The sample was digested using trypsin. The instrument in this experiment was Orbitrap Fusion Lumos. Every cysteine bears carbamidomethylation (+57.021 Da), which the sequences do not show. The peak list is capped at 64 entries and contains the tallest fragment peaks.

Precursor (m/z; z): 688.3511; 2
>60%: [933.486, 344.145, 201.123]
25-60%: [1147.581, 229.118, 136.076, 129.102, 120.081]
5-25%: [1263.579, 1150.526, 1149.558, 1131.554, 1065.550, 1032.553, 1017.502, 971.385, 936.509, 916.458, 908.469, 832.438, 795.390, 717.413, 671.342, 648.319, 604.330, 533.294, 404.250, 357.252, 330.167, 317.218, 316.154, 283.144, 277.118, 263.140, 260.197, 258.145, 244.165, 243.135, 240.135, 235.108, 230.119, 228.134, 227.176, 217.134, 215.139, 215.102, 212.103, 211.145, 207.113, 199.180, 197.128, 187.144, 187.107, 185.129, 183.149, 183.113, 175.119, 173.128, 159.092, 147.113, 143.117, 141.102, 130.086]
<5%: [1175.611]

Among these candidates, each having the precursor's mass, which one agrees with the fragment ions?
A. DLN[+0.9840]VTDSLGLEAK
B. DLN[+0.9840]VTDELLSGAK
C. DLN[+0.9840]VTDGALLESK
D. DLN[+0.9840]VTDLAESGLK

D, i.e. DLN[+0.9840]VTDLAESGLK. Matched b and y fragment ions: 8 for A, 8 for B, 8 for C and 13 for D.

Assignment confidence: high
Interpreted peaks:
147.113 y1
260.197 y2
317.218 y3
404.250 y4
533.294 y5
604.330 y6
717.413 y7
832.438 y8
933.486 y9
1032.553 y10
1147.581 y11
229.118 b2
344.145 b3
129.102 y1-18
130.086 y1-17
916.458 y9-17
201.123 a2
185.129 int LA
187.107 int N[+0.9840]V-28
215.102 int N[+0.9840]V
240.135 int SGL-18
258.145 int SGL
330.167 int TDL
230.119 b2+i